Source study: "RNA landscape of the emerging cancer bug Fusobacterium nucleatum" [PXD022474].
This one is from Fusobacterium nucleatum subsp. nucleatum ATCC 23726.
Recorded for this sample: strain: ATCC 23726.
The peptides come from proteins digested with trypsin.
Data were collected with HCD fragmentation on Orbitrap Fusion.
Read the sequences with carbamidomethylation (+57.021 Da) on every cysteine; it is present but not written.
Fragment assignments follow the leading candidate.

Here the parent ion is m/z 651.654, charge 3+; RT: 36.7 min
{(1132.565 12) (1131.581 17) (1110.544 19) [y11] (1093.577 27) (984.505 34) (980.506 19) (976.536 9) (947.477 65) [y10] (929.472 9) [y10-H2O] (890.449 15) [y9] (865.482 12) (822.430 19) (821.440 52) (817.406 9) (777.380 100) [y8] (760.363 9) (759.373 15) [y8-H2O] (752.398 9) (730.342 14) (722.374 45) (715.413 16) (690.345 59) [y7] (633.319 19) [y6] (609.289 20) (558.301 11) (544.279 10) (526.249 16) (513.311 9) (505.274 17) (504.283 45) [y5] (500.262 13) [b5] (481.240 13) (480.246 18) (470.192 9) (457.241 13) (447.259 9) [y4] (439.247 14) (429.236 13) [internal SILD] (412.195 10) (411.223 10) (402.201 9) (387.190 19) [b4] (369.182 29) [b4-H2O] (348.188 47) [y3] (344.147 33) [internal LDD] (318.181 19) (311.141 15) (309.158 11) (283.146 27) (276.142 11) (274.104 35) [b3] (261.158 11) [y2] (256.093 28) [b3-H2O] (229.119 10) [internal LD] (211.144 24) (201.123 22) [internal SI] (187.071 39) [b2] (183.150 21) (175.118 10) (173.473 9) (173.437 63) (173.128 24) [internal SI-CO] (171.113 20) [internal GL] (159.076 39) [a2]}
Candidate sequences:
1) DASILDDLYGLSGEGVSNK (0.99)
Monoisotopic mass: 1951.9375 Da
From protein: Efflux ABC transporter, permease protein (HMPREF0397_0849, D5RCB4)
Residues: 62-80
Taxon: Fusobacterium nucleatum
Precursor neutral mass: 1951.940 Da
Order taken from the database: D1-A2, D6-L8, N18-K19